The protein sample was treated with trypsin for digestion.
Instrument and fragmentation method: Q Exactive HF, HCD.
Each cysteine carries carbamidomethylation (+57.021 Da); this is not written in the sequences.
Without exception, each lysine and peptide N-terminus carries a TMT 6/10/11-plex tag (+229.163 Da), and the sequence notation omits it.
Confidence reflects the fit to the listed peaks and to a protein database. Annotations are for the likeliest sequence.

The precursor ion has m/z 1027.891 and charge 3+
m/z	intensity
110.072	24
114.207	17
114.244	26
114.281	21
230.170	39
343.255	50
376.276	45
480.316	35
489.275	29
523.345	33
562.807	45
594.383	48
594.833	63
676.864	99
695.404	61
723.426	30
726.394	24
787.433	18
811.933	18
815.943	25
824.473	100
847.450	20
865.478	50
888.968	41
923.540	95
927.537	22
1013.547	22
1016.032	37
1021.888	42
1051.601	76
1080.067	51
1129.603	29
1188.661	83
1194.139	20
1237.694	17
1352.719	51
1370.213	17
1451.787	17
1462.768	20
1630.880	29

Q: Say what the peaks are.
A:
824.473: y5
676.864: b11(2+)
923.540: y6
1188.661: y8
1051.601: y7
594.833: y8(2+)
695.404: b5
1352.719: b11
1080.067: b20(2+)
343.255: b1
865.478: y15(2+)
594.383: y3
376.276: y1
562.807: b9(2+)
1021.888: parent-18(3+)
888.968: b17-18(2+)
230.170: intact tag
1016.032: b19(2+)
480.316: b2
523.345: y2
723.426: y4
1129.603: b21(2+)
489.275: b8(2+)
1630.880: y14
815.943: y14(2+)
110.072: imm. H
726.394: b12(2+)
847.450: b16(2+)
1194.139: y21(2+)
811.933: b15(2+)
787.433: y13(2+)
1237.694: b10
1370.213: y25(2+)
1451.787: b12

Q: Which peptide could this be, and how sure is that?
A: LHGGTPANFLDVGGGATVHQVTEAFK
ID confidence: 99%

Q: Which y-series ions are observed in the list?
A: y1, y2, y3, y4, y5, y6, y7, y8, y13, y14, y15, y21 and y25.